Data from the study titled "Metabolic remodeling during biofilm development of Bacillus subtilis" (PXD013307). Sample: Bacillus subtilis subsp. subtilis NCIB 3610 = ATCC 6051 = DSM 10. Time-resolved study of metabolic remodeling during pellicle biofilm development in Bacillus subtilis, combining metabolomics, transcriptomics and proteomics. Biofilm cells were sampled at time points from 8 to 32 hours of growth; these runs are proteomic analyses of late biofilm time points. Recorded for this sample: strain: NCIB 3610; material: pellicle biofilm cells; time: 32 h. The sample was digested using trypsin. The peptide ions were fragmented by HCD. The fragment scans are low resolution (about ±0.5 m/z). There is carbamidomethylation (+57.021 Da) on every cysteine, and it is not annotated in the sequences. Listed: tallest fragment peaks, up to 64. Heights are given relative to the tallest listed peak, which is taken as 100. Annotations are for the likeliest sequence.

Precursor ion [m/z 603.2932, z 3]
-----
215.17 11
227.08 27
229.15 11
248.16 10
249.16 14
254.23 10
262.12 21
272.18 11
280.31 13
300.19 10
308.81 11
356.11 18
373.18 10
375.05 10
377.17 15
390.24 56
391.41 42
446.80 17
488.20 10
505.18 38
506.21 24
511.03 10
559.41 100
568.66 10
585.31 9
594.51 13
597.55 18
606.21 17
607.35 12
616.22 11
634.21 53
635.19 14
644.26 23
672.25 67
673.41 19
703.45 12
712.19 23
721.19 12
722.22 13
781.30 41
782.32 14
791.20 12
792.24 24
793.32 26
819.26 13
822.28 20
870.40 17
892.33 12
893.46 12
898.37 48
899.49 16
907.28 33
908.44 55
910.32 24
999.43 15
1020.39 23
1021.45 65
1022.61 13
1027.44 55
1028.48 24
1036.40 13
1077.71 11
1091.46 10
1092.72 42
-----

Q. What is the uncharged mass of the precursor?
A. The expression (m/z − 1.00728) × 3 evaluates to 1806.858 Da.

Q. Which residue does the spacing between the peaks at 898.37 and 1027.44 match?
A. Delta = 129.07; match: glutamate (E) (residue mass 129.04).

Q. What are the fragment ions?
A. y3 (390.24) | y4 (505.18) | y5 (634.21) | y6 (781.30) | y7 (910.32) | y9++ (568.66) | y11++ (703.45) | b5++ (280.31) | b6 (672.25) | b8 (898.37) | b9 (1027.44) | y3-NH3 (373.18) | y4-NH3 (488.20) | b14-H2O++ (822.28) | a4 (375.05) | y5-H2O or y10-H2O++ (616.22) | parent-H2O+++ (597.55) | y5 M+1 (635.19) | b6 M+1 (673.41) | y6 M+1 (782.32) | b8 M+1 (899.49) | b9 M+1 (1028.48)

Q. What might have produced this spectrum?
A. (-17.03)-QAGYRLPEEFEDSRK
Chance of being right: 99%